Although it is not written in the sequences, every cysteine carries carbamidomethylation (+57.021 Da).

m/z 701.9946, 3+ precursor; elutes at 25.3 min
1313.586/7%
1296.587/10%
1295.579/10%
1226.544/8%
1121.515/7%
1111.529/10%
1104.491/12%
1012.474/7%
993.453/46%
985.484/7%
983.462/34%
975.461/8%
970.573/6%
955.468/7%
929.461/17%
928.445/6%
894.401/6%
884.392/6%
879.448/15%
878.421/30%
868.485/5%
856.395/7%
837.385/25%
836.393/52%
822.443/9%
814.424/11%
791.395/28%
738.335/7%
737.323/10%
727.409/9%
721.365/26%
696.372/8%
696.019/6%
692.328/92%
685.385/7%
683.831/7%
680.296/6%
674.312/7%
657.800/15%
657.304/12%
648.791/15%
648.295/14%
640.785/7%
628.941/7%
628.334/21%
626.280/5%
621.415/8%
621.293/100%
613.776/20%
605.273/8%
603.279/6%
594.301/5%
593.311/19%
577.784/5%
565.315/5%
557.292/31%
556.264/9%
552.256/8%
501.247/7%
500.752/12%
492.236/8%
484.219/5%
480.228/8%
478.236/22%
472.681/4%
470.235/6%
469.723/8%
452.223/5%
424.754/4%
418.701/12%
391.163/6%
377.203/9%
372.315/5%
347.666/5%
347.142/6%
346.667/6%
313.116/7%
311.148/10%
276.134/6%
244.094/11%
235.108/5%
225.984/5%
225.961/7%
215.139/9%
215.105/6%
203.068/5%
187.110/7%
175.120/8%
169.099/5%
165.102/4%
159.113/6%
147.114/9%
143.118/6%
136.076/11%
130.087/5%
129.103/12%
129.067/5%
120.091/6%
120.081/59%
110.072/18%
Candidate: VDQHLQDFQDSVAPM[Oxidation]TEK [99%]
Modifications: oxidation on M15; Calculated monoisotopic mass: 2102.9579 Da; Error: +1.9 ppm; Share of listed intensity explained: 72%; Bonds covered: 13 of 17; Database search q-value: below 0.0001; From protein: Putative apolipoprotein A-IV-like (LOC118312721, A0A2U9AXK0); Measured neutral mass: 2102.962 Da
Assigned peaks: 110.07 imm(H), 120.08 imm(F), 129.10 y1-H2O, 130.09 y1-NH3, 147.11 y1, 169.10 internal-AP, 187.11 a2, 203.07 internal-DS, 215.11 b2, 244.09 internal-DQ, 276.13 internal-FQ, 311.15 y5²⁺, 346.67 y6²⁺, 377.20 y3, 391.16 internal-QDF, 418.70 b7²⁺, 452.22 a4, 480.23 b4, 492.24 b8²⁺, 552.26 y10-H2O²⁺, 556.26 b9²⁺, 557.29 y5-CH4SO, 565.32 a5, 593.31 b5, 603.28 y5-H2O, 605.27 b10-NH3²⁺, 613.78 b10²⁺, 621.29 y5, 626.28 y11-NH3²⁺, 628.33 y6-CH4SO, 648.30 b11-H2O²⁺, 648.79 b11-H2O²⁺+i, 657.30 b11²⁺, 657.80 b11²⁺+i, 674.31 y6-H2O, 692.33 y6, 721.37 b6, 791.40 y7, 836.39 b7, 878.42 y8, 929.46 y9-CH4SO, 955.47 a8, 975.46 y9-H2O, 983.46 b8, 993.45 y9, 1104.49 y10-NH3, 1111.53 b9, 1121.52 y10, 1226.54 b10, 1295.58 b11-H2O, 1296.59 b11-H2O+i, 1313.59 b11

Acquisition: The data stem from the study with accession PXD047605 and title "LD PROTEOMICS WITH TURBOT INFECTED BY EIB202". This sample is of Scophthalmus maximus origin. Digestion was done with trypsin. Instrument used: Q Exactive HF. Fragmentation used: HCD.